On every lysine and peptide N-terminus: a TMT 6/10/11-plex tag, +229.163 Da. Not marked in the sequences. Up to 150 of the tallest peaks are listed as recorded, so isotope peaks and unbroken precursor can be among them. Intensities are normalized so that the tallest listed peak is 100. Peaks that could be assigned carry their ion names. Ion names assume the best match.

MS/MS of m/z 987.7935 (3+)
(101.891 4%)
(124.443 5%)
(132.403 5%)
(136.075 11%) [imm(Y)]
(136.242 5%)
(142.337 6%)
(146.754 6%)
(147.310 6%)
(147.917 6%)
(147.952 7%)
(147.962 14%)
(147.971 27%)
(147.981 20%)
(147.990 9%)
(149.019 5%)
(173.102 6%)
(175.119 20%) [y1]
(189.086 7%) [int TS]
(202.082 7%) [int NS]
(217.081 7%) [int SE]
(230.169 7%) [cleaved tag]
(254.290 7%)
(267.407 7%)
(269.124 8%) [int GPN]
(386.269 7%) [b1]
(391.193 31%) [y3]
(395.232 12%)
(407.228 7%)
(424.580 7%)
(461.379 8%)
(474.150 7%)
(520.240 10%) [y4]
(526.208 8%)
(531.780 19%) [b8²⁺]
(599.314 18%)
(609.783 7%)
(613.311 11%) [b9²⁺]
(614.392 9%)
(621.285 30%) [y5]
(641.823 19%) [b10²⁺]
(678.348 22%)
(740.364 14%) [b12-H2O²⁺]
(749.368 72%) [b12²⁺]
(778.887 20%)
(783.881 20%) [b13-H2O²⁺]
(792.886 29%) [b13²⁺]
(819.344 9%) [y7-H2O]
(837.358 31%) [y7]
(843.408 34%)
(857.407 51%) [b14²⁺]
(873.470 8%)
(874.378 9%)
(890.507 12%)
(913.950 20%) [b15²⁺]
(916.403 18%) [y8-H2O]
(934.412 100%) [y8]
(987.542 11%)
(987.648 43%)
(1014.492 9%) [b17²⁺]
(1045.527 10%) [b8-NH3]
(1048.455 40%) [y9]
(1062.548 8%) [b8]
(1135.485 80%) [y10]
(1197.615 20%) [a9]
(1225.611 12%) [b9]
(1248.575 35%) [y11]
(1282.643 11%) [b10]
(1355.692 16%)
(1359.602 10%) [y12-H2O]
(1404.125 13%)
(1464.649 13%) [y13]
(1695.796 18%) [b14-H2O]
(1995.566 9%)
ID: RGPNYTSGYGTNSELSNPSETESER 0.99
Elemental formula: C119[13C]4H190N35[15N]O49 | Theoretical neutral mass: 2960.3587 Da | Precursor error: -0.0 ppm | Share of listed intensity explained: 66% | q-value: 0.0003 | From protein: RNA-binding protein FXR1 (FXR1, A0A8C0NGA1) | Residues: 391-415 | Precursor neutral mass: 2960.359 Da | Order not fixed by the main ion series: G2-G8, T11-N12, S19-E20, S23-E24

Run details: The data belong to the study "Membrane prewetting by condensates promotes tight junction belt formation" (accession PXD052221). Source species: Canis lupus familiaris. Sample conditions: strain: MDCK-II. The proteins had been digested by trypsin. Measurements were performed with Orbitrap Fusion Lumos as the instrument.